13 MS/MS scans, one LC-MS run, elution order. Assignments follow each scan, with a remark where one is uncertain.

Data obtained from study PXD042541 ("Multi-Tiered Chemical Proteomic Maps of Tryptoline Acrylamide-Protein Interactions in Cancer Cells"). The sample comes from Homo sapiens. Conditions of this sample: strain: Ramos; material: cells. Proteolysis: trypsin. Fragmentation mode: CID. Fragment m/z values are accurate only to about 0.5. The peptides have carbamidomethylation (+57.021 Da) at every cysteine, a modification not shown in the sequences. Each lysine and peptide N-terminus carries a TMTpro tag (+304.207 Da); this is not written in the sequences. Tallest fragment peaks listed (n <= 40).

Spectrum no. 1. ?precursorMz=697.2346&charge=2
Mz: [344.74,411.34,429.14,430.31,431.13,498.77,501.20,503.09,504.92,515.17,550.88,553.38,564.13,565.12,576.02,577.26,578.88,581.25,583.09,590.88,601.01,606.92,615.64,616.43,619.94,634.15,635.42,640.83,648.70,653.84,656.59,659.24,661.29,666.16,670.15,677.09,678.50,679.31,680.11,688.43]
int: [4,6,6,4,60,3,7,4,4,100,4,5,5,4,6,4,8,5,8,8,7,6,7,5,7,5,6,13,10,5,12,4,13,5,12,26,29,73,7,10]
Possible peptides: unidentified

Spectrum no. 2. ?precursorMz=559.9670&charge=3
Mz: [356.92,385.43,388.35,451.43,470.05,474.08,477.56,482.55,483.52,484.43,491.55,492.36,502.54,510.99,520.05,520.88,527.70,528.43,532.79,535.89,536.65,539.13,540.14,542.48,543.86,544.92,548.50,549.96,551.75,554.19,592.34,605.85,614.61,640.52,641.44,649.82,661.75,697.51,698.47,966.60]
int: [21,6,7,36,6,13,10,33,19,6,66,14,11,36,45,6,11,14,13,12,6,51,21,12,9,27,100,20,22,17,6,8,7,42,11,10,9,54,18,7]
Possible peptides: no peptide assigned

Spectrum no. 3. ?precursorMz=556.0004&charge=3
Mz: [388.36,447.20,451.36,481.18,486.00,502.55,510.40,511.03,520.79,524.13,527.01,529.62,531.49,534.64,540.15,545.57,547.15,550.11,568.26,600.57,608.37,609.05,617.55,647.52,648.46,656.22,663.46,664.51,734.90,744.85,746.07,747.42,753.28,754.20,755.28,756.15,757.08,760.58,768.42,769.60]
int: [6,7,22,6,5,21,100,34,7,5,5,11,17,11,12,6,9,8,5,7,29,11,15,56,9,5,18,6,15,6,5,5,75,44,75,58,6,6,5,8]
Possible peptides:
1. NLDISRPDK - 0.60
Matched peaks: 510.40 y6^2 | 647.52 b3 | 608.37 b8^2 | 451.36 y1 | 502.55 b6^2 | 663.46 y3 | 648.46 b3+i | 550.11 precursor-H2O^3 | 664.51 y3+i | 760.58 b4

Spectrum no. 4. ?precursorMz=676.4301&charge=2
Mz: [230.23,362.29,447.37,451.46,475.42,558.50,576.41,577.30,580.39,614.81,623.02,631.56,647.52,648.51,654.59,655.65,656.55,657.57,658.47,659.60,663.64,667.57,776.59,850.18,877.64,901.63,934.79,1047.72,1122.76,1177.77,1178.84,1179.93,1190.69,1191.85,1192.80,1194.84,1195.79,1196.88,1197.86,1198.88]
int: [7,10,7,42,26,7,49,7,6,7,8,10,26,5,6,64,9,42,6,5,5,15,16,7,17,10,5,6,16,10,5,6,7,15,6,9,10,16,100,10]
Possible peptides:
1. GITVPEK - 0.75
Matched peaks: 576.41 b3 | 451.46 y1 | 657.57 b4-H2O | 647.52 a4 | 475.42 b2 | 877.64 y5 | 776.59 y4 | 667.57 precursor-H2O^2 | 362.29 b1 | 901.63 b6 | 447.37 a2 | 577.30 b3+i | 558.50 b3-H2O | 580.39 y2 | 658.47 b4-H2O+i

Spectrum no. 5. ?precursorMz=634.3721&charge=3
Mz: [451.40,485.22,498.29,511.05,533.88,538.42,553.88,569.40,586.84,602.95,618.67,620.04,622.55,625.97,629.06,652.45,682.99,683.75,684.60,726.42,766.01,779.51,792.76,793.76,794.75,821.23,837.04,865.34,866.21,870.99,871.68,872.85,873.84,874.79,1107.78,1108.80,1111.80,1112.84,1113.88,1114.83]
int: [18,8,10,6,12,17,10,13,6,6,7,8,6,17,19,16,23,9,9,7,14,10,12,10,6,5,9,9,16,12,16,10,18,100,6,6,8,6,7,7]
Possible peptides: unassigned

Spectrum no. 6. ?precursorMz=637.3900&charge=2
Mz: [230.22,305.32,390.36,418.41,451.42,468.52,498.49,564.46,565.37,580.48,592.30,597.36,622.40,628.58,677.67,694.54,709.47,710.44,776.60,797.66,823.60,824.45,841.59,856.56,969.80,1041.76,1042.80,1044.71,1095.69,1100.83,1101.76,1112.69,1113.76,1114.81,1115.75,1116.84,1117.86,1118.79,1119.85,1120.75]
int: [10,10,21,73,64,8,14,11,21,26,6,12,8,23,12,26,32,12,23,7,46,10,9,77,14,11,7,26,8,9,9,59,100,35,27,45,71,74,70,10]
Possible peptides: not identified

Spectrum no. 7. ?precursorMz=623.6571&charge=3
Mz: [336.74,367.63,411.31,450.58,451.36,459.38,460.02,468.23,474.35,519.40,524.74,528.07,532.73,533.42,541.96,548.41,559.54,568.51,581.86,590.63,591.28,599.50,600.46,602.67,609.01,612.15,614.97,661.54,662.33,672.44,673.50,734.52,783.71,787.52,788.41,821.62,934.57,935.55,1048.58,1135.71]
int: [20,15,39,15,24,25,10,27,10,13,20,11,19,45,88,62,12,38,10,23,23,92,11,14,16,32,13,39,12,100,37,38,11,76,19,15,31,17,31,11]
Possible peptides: no confident match

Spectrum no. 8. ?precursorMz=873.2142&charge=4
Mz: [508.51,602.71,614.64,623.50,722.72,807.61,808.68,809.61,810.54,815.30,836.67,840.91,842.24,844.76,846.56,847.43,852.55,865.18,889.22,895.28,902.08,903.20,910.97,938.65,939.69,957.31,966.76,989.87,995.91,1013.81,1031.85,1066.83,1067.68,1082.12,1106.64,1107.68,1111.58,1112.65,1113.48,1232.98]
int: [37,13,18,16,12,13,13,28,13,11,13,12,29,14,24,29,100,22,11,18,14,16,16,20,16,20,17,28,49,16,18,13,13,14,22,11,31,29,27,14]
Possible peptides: unassigned

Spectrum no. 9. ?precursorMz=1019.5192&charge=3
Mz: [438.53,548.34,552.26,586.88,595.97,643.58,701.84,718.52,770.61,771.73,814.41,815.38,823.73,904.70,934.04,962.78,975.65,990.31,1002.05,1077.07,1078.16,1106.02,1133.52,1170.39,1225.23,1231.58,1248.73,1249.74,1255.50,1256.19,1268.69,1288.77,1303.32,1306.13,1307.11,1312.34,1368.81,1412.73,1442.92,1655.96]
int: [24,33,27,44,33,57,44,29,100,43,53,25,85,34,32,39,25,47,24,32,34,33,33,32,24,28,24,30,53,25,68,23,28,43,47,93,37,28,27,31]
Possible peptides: not identified

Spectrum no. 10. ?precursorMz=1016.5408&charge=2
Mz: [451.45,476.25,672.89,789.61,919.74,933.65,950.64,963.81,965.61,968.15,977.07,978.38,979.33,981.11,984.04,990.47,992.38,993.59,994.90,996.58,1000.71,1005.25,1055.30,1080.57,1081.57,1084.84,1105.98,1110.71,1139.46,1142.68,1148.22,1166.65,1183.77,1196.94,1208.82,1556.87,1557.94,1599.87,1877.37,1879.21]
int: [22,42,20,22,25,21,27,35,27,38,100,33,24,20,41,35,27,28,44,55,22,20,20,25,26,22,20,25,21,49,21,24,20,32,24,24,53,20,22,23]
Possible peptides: no reliable match

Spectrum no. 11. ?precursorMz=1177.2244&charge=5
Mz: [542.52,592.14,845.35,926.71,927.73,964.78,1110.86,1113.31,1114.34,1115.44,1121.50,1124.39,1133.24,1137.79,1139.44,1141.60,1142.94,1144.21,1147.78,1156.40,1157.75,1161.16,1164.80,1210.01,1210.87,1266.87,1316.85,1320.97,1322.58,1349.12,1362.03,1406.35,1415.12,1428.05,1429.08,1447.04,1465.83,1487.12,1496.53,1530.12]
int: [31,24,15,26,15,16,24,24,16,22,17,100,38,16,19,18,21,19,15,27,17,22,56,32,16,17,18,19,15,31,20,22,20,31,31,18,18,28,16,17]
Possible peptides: unidentified

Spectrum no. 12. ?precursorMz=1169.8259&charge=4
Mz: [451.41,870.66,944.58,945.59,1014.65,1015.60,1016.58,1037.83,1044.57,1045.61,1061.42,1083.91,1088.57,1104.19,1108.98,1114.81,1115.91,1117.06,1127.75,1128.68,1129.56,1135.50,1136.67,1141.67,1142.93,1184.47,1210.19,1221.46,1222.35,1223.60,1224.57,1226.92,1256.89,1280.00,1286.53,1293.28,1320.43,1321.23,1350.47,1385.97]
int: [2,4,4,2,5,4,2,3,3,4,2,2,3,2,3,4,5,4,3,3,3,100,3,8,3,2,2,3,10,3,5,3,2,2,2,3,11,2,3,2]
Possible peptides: unidentified

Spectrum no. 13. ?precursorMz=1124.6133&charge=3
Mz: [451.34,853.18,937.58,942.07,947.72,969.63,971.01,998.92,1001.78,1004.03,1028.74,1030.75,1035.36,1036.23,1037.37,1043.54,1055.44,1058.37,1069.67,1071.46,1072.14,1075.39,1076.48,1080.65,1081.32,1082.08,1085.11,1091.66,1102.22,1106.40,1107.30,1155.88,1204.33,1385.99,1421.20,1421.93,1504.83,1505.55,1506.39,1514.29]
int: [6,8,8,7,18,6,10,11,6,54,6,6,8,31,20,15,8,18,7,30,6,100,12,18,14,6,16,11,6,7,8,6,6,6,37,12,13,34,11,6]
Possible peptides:
1. VPSMVSTSLNAEALQYLQGYLQAASVTLL - 0.60
Matched peaks: 1421.20 b24^2 | 1504.83 b26-H2O^2 | 998.92 b16^2 | 1055.44 b17^2 | 853.18 b14^2